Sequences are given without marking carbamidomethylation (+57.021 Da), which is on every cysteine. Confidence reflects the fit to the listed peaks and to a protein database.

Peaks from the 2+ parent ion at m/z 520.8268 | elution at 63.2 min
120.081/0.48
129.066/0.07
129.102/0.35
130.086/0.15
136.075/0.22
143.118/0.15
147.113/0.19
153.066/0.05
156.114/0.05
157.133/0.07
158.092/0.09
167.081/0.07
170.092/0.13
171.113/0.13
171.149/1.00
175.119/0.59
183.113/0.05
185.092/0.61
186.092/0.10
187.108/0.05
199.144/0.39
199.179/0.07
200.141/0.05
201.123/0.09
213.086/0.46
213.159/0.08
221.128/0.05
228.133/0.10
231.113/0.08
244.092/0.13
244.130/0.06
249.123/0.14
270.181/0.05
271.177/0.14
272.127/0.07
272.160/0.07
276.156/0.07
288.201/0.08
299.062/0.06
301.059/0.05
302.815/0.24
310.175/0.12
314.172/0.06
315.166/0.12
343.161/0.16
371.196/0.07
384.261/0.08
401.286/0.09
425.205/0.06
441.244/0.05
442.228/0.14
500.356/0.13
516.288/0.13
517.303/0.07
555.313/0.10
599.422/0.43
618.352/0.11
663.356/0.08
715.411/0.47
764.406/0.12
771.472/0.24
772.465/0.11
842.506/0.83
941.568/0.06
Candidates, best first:
* VVAGDVVIIR (prob. 0.99)
Formula: C47H85N13O13 | Theoretical neutral mass: 1039.6390 Da | Error: +0.1 ppm | Intensity explained: 44% | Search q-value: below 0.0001 | From protein: Dihydroxy-acid dehydratase (ilvD, B4F1U3) | Protein positions: 470-479 | Species: Proteus mirabilis
Fragment matches: 175.12 is y1, 288.20 is y2, 401.29 is y3, 500.36 is y4, 599.42 is y5, 771.47 is y7, 842.51 is y8, 941.57 is y9, 199.14 is b2, 270.18 is b3, 442.23 is b5, 158.09 is y1-NH3, 271.18 is y2-NH3, 384.26 is y3-NH3, 171.15 is a2, 228.13 is int VAG, 244.09 is int AGD, 314.17 is int DVV, 343.16 is int VAGD

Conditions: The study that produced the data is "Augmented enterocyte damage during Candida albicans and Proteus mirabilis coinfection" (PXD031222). Organisms in this study: Candida albicans and Proteus mirabilis HI4320. Experimental condition: strain: HI4320; medium: KBM cell culture medium; treatment: none (unconditioned medium); time: 5 h. Protein digestion was performed with trypsin. Mass spectrometer used: Q Exactive HF.